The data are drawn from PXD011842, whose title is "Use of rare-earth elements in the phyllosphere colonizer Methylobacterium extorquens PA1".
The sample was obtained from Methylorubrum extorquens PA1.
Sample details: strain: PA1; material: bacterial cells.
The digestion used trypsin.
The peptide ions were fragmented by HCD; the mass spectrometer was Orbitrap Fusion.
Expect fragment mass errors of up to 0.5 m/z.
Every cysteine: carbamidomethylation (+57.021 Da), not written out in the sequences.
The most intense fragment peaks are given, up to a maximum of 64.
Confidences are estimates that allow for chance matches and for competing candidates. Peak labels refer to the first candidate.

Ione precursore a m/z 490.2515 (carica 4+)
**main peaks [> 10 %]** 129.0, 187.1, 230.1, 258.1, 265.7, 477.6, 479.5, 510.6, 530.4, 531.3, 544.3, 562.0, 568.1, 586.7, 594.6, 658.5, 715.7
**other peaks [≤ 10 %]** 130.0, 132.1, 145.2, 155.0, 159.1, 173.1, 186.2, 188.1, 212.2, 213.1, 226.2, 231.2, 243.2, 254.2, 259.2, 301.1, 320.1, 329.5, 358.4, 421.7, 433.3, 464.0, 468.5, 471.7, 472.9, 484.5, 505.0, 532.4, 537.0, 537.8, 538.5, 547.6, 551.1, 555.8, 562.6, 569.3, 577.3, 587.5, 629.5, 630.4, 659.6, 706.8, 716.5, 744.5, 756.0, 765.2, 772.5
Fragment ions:
433.3,y5
530.4,y6 +P
479.5,y11++
537.0,y12++ +D
594.6,y13++ +D
715.7,y15++ +NK
477.6,y15+++
510.6,y16+++ +V
544.3,y17+++ +T
568.1,y18+++ +A
258.1,b2 +AW
586.7,b12++
230.1,a2
658.5,y7 or y14++
159.1,imm(W)
531.3,y6 13C
Possible peptides:
1. AWATVNKDDGGGKKPGGSGR (prob. 99%)
Modifications: none | Monoisotopic mass: 1956.9766 Da | Share of listed intensity explained: 59% | Backbone bonds with an ion: 10 of 19 | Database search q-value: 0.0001 | Precursor neutral mass: 1956.977 Da | Stretches of unproven order: A1-W2, N6-K7, G16-R20